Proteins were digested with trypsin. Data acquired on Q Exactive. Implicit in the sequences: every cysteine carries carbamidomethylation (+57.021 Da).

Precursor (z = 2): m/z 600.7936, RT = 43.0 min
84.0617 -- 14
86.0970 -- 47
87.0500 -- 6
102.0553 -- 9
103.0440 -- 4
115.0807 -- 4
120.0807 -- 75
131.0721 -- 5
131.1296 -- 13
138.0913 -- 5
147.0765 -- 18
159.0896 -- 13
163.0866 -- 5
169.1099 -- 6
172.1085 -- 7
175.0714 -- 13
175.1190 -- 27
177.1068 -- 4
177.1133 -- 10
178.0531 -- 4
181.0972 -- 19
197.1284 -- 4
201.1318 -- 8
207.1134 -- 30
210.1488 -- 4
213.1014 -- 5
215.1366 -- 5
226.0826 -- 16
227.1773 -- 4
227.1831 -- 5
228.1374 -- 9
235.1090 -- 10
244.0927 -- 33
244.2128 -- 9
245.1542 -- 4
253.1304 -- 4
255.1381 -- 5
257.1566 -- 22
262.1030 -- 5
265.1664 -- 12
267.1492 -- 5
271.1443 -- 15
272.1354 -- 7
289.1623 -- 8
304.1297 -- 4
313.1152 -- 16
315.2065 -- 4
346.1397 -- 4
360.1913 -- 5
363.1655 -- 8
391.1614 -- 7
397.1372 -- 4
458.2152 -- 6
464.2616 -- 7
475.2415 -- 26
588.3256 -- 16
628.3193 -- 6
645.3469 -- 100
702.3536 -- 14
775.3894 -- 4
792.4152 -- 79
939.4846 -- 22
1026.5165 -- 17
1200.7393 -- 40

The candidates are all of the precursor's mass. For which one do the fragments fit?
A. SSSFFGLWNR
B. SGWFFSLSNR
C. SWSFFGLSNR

Selected: A, SSSFFGLWNR. Match counts for b and y ions: 10 for A, 2 for B and 2 for C.

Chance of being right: 99%
Peak identities:
86.0970,imm L/I
120.0807,imm F
147.0765,a2
159.0896,imm W
175.0714,b2
175.1190,y1
207.1134,int. SF-CO
235.1090,int. SF
244.0927,b3-H2O
262.1030,b3
272.1354,y2-NH3
289.1623,y2
391.1614,b4-H2O
458.2152,y3-NH3
475.2415,y3
588.3256,y4
628.3193,y5-NH3
645.3469,y5
775.3894,y6-NH3
792.4152,y6
939.4846,y7
1026.5165,y8